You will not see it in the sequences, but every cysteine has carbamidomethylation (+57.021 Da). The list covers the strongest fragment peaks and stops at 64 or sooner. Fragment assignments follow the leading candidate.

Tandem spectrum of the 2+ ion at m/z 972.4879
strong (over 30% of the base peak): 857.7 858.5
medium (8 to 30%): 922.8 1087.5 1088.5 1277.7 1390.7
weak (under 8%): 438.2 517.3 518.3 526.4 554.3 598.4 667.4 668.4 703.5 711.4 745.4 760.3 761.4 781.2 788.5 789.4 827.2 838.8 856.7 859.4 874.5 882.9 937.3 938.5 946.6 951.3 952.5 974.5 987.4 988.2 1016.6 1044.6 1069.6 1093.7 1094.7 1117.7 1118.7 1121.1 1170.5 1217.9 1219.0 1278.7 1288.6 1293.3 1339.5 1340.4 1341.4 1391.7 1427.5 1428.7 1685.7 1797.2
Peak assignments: 517.3 -> y4; 760.3 -> y6; 857.7 -> y7; 1117.7 -> y9; 1277.7 -> y10; 1390.7 -> y11; 922.8 -> y16++; 554.3 -> b6; 667.4 -> b7; 827.2 -> b8; 974.5 -> b9; 1087.5 -> b10; 1427.5 -> b13; 668.4 -> b7 iso1; 761.4 -> y6 iso1; 1088.5 -> b10 iso1; 1118.7 -> y9 iso1; 1278.7 -> y10 iso1; 1391.7 -> y11 iso1; 1428.7 -> b13 iso1
Proposed peptide: [Carbamyl]-GEPGGILCFLPGWQEIK [90%]
PTMs: carbamylation on the N-terminus | Elemental formula: C89H134N22O25S | Theoretical neutral mass: 1942.9611 Da | Intensity explained: 60% | Bonds covered: 8 of 16 | Order taken from the database: E2-I6, G12-W13, Q14-K17

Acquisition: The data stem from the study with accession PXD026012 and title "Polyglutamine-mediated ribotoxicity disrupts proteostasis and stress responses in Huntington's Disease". Species listed for the study: Homo sapiens and Mus musculus. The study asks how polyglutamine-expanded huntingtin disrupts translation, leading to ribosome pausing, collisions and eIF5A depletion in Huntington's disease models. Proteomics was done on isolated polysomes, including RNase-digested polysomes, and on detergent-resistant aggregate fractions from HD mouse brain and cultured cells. Recorded for this sample: method: CID, ion trap MS/MS peak list (MaxQuant). Digestion of the proteins employed trypsin. Expect fragment mass errors of up to 0.5 m/z.